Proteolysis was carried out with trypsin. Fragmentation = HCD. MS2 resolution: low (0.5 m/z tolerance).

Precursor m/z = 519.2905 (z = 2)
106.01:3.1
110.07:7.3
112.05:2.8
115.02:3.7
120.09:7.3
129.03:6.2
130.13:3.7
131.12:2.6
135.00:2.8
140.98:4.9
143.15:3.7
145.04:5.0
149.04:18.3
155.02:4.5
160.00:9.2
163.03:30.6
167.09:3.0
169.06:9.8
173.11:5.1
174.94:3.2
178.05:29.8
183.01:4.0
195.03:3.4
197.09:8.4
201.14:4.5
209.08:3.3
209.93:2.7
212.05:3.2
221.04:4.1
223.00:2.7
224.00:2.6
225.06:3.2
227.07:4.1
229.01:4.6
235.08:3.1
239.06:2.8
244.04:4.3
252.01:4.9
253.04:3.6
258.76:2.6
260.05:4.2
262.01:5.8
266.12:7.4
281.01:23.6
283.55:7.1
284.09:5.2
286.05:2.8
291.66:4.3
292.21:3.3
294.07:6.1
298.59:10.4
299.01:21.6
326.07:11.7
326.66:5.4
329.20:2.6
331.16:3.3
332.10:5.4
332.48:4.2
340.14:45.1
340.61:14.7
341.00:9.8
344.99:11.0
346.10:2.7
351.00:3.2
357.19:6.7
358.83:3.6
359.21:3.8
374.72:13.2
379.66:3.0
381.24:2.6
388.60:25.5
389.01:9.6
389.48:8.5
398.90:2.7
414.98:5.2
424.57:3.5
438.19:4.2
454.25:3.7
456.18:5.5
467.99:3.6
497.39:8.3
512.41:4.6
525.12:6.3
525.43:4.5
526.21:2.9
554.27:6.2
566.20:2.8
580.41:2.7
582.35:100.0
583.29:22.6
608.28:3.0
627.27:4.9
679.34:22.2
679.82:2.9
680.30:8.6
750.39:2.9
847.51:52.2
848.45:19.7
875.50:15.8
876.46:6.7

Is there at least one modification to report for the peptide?
No, nothing to report.

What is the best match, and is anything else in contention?
SRLPAGPPVSG
Conf.: confident, 99%
Alternative assignments: nothing close

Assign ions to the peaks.
b6 at 582.35; a9 at 847.51; b3-NH3 or b7 2+ at 340.14; y2 at 163.03; b6 isotope at 583.29; b7 at 679.34; b9 at 875.50; b3 at 357.19; b9 isotope at 876.46; y3 at 262.01; y5 at 456.18; b5 at 525.43; b2-NH3 at 227.07; y4 at 359.21; b4 at 454.25; a3 at 329.20

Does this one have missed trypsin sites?
After R2; 1 in total.